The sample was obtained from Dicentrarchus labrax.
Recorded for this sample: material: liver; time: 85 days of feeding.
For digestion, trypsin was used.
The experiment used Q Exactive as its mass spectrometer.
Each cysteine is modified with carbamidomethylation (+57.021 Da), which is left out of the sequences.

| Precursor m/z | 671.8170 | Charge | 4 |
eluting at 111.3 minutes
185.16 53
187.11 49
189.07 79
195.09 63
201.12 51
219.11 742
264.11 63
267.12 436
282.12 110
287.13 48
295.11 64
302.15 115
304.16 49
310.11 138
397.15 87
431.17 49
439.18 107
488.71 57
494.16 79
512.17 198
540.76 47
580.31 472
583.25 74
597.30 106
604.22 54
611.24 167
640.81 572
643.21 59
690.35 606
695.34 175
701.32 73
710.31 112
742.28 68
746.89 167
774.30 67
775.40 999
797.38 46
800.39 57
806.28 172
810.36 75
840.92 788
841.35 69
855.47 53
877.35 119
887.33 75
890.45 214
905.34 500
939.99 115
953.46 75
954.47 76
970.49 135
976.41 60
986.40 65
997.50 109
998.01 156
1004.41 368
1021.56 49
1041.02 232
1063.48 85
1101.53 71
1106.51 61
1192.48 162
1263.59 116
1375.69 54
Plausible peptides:
#1 YMN[+0.9840]GHSDVVMGLVSLNRDDLYER: 95%
Modifications: deamidation on N3
Formula: C114H178N32O39S2
Error: +0.7 ppm
Explained intensity: 75%
Bonds covered: 16 of 22
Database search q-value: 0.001
Stretches of unproven order: Y1-M2, N3-H5, N16-R17, L20-Y21, E22-R23
Peak identities:
187.11 internal VS
189.07 internal MG
195.09 internal GH
201.12 internal SL
264.11 internal GHS-H2O
267.12 a2
282.12 internal GHS
287.13 y2-NH3
295.11 b2
302.15 internal MGL
304.16 y2
310.11 internal N[+0.9840]GH
397.15 internal N[+0.9840]GHS
540.76 y8++
580.31 y4
597.30 y9++
604.22 b5
640.81 y10++
690.35 y11++
695.34 y5
746.89 y12++
775.40 y13++
797.38 y21+++
806.28 b7
810.36 y6
840.92 y14++
877.35 a8
887.33 b8-H2O
890.45 y15++
905.34 b8
939.99 y16++
976.41 a9
986.40 b9-H2O
997.50 y17++
998.01 y17++ iso1
1004.41 b9
1041.02 y18++
1063.48 y8-NH3
1192.48 b11
1263.59 y10-NH3